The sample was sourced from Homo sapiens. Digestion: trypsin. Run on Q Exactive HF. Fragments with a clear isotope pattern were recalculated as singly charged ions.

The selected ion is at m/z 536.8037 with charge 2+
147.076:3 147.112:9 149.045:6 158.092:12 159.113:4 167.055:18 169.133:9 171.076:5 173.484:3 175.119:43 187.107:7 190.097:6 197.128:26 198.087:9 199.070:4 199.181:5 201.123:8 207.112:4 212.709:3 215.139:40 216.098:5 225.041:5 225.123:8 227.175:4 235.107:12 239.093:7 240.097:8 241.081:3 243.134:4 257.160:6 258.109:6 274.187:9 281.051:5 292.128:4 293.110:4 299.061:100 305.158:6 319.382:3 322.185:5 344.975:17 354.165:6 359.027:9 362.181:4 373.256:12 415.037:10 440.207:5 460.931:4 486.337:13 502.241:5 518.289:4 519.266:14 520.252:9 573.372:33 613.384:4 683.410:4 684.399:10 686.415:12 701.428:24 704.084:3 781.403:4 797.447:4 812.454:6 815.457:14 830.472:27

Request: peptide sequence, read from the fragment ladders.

Precursor record: m/z 536.8037 | charge 2+ | neutral mass 1071.593 Da.

y ladder, read from the C-terminal end, beginning with water plus a proton (19.018):
y1 175.119: +156.101 = R
y2 274.187: +99.068 = V
y3 373.256: +99.069 = V
y4 486.337: +113.081 = L/I
y5 573.372: +87.035 = S
y6 701.428: +128.056 = Q
y7 830.472: +129.044 = E
Delta (MH+ - last y): 242.13 = tentatively E + L/I, or K + N, order unknown

Together the steps give (242.13 Da)EQSLVVR, with each open stretch written as its mass. L = Leu or Ile.

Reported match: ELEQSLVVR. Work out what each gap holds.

242.13 Da is EL, whose residues add up to 242.127.
Total: 1071.592 Da calculated, 1071.593 Da from the precursor.

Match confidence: 99%
Annotated peaks:
158.092 → y1-NH3
175.119 → y1
215.139 → a2
225.123 → b2-H2O
243.134 → b2
257.160 → y2-NH3
274.187 → y2
354.165 → b3-H2O
373.256 → y3
486.337 → y4
573.372 → y5
684.399 → y6-NH3
701.428 → y6
781.403 → b7-H2O
812.454 → y7-H2O
830.472 → y7